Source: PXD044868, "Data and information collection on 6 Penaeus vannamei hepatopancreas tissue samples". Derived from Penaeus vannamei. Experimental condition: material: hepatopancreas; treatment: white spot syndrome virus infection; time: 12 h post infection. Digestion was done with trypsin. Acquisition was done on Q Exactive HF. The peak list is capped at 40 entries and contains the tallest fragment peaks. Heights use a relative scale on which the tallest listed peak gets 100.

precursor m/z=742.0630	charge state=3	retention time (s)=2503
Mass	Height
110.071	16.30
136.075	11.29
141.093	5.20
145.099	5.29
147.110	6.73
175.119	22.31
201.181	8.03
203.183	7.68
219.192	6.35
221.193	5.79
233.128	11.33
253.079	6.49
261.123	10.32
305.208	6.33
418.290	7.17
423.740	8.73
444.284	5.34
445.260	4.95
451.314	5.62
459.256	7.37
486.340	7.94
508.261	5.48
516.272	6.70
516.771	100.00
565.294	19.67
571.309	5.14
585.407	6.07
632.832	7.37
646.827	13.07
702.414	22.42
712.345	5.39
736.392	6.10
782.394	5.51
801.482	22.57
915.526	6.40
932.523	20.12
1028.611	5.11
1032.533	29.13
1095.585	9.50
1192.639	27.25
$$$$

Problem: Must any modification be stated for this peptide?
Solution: Yes, report an iTRAQ 8-plex tag on the N-terminus.

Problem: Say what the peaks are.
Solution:
imm. Y 136.075
y1 175.119
internal PY-CO 233.128
internal PY 261.123
b5++ 423.740
b6++ 459.256
y4 486.340
b7-NH3++ 508.261
b7++ 516.771
b8++ 565.294
b9++ 646.827
y6 702.414
b10++ 712.345
parent-NH3+++ 736.392
y7 801.482
y8 932.523
b7 1032.533
y9 1095.585
y10 1192.639

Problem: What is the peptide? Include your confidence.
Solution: (itraq8)-RPSSNADPYMVSEVLVR [99%]

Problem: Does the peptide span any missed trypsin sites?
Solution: It has none.

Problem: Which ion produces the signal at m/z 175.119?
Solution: m/z 175.119 is due to y1, that is, the last residue (R), charge 1+.